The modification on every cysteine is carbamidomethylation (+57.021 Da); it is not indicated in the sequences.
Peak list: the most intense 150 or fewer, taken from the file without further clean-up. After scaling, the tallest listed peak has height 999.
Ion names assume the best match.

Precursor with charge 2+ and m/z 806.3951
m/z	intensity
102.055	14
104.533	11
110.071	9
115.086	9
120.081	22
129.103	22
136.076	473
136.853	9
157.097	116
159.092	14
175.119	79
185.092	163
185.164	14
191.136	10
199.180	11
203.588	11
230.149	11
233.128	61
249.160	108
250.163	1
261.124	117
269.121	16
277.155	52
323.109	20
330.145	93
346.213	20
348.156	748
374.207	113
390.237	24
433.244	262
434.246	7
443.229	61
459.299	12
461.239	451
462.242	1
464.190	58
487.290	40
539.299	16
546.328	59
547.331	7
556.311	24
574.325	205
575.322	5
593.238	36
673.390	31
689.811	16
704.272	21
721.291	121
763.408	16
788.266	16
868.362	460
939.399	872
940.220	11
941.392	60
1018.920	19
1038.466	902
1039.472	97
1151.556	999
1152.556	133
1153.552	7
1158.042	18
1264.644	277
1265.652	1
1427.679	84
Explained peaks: 175.119 [y1+ +R] | 464.190 [y3+ +CE] | 593.238 [y4+ +E] | 721.291 [y5+ +Q] | 868.362 [y6+ +F] | 939.399 [y7+ +A] | 1038.466 [y8+ +V] | 1151.556 [y9+ +I] | 1264.644 [y10+ +I] | 185.092 [b2+ +SP] | 348.156 [b3+ +Y] | 461.239 [b4+ +I] | 574.325 [b5+ +I] | 673.390 [b6+ +V] | 704.272 [y5-NH3+] | 330.145 [b3-H2O+] | 443.229 [b4-H2O+] | 556.311 [b5-H2O+] | 157.097 [a2+] | 433.244 [a4+] | 546.328 [a5+] | 233.128 [PY-CO internal] | 249.160 [YI-CO internal] | 261.124 [PY internal] | 277.155 [YI internal] | 374.207 [PYI internal] | 390.237 [YII internal] | 487.290 [PYII internal] | 102.055 [immonium E] | 120.081 [immonium F] | 136.076 [immonium Y] | 250.163 [YI-CO internal iso1] | 434.246 [a4+ iso1] | 462.242 [b4+ iso1] | 547.331 [a5+ iso1] | 1039.472 [y8+ iso1] | 1152.556 [y9+ iso1] | 1153.552 [y9+ iso2] | 1265.652 [y10+ iso1]
Best candidate: SPYIIVAFQECER (firm, 99%)
Modified residues: only the fixed ones
Error: -0.4 ppm
Intensity explained: 94%
Cleavages seen: 10 of 12
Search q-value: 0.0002
From protein: Male fertility factor kl5 (kl-5, Q5LJN5)
Protein positions: 4322-4334
Species: Drosophila melanogaster
Observed mass: 1610.776 Da

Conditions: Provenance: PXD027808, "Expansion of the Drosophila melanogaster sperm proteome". The sample was sourced from Drosophila melanogaster. Proteolysis was carried out with trypsin. Run on Q Exactive.